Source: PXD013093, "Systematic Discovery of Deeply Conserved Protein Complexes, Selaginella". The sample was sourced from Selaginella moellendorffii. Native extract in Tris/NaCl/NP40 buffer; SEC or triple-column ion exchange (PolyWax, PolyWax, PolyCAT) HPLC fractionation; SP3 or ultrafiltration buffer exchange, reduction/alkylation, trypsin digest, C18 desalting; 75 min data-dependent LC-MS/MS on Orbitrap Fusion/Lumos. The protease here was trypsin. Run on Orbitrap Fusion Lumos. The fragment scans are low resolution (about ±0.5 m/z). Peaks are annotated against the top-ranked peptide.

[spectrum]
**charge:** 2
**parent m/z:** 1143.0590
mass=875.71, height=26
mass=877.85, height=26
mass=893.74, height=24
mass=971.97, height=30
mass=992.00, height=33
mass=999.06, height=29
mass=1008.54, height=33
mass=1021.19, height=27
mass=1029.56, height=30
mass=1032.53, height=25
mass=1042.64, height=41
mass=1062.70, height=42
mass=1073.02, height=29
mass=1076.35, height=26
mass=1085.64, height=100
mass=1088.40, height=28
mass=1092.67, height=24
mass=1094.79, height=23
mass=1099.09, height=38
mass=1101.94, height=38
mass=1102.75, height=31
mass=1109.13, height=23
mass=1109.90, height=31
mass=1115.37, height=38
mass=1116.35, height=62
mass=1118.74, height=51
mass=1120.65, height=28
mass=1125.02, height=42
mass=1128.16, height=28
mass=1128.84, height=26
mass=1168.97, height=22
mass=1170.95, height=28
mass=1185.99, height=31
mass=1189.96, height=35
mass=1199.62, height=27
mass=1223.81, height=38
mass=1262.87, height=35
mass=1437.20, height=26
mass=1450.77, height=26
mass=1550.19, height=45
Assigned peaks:
1062.70: y9
1262.87: y11
1223.81: b12
1118.74: b11-18
Peptide call: GPAGEQIELQISPNDSVM[Oxidation]DLR (confidence 0.60)
Measured neutral mass: 2284.103 Da